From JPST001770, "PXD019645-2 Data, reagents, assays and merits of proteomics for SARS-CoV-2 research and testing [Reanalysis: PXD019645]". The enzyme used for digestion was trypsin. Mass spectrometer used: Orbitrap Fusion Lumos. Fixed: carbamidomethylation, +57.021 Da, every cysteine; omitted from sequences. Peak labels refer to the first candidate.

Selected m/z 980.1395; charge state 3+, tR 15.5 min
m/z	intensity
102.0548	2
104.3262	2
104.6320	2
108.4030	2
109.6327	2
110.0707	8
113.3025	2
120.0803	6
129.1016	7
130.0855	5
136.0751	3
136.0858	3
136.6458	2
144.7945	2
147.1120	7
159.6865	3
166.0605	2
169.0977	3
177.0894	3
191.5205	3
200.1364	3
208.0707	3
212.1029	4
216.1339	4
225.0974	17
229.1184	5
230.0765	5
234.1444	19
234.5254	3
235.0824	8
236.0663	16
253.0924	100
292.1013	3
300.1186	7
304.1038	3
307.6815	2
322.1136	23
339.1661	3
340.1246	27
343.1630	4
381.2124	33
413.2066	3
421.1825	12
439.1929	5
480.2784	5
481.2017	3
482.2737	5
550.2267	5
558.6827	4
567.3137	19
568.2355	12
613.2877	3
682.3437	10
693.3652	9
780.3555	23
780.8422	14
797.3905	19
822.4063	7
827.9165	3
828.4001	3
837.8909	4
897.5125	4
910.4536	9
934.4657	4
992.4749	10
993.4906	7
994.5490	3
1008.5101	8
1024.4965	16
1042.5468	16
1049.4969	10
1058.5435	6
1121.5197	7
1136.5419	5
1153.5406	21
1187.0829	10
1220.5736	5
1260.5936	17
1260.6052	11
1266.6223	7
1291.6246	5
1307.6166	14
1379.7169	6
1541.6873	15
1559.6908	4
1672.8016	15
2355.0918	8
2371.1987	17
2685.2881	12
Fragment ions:
* 147.1120 = y1 +K
* 234.1444 = y2 +S
* 381.2124 = y3 +F
* 480.2784 = y4 +V
* 567.3137 = y5 +S
* 682.3437 = y6 +D
* 910.4536 = y8 +LD
* 1024.4965 = y9 +N
* 1153.5406 = y10 +E
* 1266.6223 = y11 +L
* 1379.7169 = y12 +L
* 2371.1987 = y21
* 253.0924 = b2 +DH
* 340.1246 = b3 +S
* 439.1929 = b4 +V
* 568.2355 = b5 +E
* 934.4657 = b8 +PLR
* 1049.4969 = b9 +D
* 1260.5936 = b11 +PN
* 1559.6908 = b14 +PSD
* 780.3555 = b14^2
* 1672.8016 = b15 +L
* 129.1016 = y1-H2O
* 130.0855 = y1-NH3
* 216.1339 = y2-H2O
* 1291.6246 = y23-NH3^2
* 235.0824 = b2-H2O
* 322.1136 = b3-H2O
* 421.1825 = b4-H2O
* 550.2267 = b5-H2O
* 1541.6873 = b14-H2O
* 828.4001 = b15-NH3^2
* 2355.0918 = b21-NH3
* 225.0974 = a2
* 212.1029 = int PN
* 229.1184 = int VE
* 300.1186 = int PSD
* 343.1630 = int NLD
* 482.2737 = int PLRD
* 693.3652 = int PLRDPN
* 102.0548 = imm. E
* 110.0707 = imm. H
* 120.0803 = imm. F
Peptide matches:
1. DHSVEPLRDPNPSDLLENLDDSVFSK | 0.99
Mods: none; Elemental formula: C126H196N34O47; Error: -0.9 ppm; Backbone bonds with an ion: 18 of 25; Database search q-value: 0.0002; Measured neutral mass: 2937.397 Da; Stretches of unproven order: D1-H2, P6-R8, P10-N11, P12-D14, L19-D20